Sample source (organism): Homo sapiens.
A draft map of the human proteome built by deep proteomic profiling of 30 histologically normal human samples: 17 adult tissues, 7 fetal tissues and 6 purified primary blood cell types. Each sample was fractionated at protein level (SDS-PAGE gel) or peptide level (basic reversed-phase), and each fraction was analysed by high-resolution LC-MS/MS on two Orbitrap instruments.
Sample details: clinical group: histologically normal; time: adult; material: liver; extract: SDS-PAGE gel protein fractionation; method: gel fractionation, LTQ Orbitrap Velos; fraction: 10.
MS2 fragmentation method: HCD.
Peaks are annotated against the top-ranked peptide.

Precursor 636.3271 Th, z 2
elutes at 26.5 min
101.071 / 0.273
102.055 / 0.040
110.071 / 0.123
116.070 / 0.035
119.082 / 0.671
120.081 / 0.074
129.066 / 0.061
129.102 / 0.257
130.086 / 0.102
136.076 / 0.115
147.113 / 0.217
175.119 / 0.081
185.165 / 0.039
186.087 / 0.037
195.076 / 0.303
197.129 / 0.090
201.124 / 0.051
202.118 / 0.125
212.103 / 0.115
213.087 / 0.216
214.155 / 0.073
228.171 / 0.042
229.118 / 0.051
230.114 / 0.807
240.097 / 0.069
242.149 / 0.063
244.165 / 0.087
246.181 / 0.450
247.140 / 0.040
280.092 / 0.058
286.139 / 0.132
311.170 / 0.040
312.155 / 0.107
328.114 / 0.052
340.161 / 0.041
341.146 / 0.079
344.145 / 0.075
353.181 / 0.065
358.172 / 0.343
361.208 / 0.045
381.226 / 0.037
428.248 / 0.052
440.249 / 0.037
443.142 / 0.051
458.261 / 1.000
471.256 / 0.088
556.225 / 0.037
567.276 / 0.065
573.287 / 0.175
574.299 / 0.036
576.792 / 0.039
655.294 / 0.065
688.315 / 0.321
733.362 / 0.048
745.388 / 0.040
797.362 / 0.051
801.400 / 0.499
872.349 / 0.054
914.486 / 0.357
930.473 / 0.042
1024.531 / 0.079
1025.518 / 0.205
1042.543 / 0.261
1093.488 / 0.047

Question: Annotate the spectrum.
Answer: y1 +K (147.113); y2 +V (246.181); y3 +D (361.208); y4 +P (458.261); y5 +D (573.287); y6 +D (688.315); y7 +L (801.400); y8 +L (914.486); y9 +Q (1042.543); b2 +TQ (230.114); b3 +Q (358.172); b4 +L (471.256); y1-H2O (129.102); y1-NH3 (130.086); y2-H2O (228.171); y4-H2O (440.249); y9-H2O (1024.531); y9-NH3 (1025.518); b2-H2O (212.103); b2-NH3 (213.087); b3-H2O (340.161); b3-NH3 (341.146); b7-NH3 (797.362); a2 (202.118); int. LD-CO (201.124); int. QL-CO (214.155); int. LD (229.118); int. QL (242.149); int. PDV (312.155); int. DDP (328.114); int. LDD (344.145); int. DDPD (443.142); imm(Q) (101.071)

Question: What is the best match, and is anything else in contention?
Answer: TQQLLDDPDVK
ID confidence: high